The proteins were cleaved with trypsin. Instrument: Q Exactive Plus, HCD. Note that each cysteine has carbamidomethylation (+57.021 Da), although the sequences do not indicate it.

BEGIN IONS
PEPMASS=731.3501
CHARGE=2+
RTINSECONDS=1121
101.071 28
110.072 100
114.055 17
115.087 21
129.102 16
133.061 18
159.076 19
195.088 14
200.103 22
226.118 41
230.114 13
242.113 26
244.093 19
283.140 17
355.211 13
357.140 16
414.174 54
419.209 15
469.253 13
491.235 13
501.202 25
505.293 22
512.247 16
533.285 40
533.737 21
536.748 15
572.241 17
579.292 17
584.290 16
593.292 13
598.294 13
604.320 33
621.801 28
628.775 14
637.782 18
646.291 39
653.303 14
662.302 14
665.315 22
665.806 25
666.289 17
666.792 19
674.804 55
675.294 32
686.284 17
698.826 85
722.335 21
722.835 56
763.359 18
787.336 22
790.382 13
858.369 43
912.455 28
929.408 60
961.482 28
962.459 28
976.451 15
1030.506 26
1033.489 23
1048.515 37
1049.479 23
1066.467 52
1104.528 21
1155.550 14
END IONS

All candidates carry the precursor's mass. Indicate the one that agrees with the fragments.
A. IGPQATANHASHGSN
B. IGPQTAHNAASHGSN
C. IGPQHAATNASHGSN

Candidate C, IGPQHAATNASHGSN. How many b and y ions match? 13 for A, 13 for B and 19 for C.

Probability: 90%
Peaks accounted for:
101.071,imm. Q
110.072,imm. H
133.061,y(1)
159.076,internal AS
195.088,internal HG
226.118,internal PQ
283.140,internal GPQ
414.174,y(4)
501.202,y(5)
533.285,b(5)
533.737,y(11)(2+)
572.241,y(6)
584.290,b(12)-18(2+)
593.292,b(12)(2+)
604.320,b(6)
621.801,b(13)(2+)
637.782,y(13)-17(2+)
646.291,y(13)(2+)
665.315,b(14)(2+)
666.289,y(14)-17(2+)
666.792,y(14)-17(2+) M+1
674.804,y(14)(2+)
686.284,y(7)
722.335,parent-18(2+)
722.835,parent-17(2+)
787.336,y(8)
858.369,y(9)
929.408,y(10)
961.482,b(10)
1030.506,b(11)-18
1048.515,b(11)
1066.467,y(11)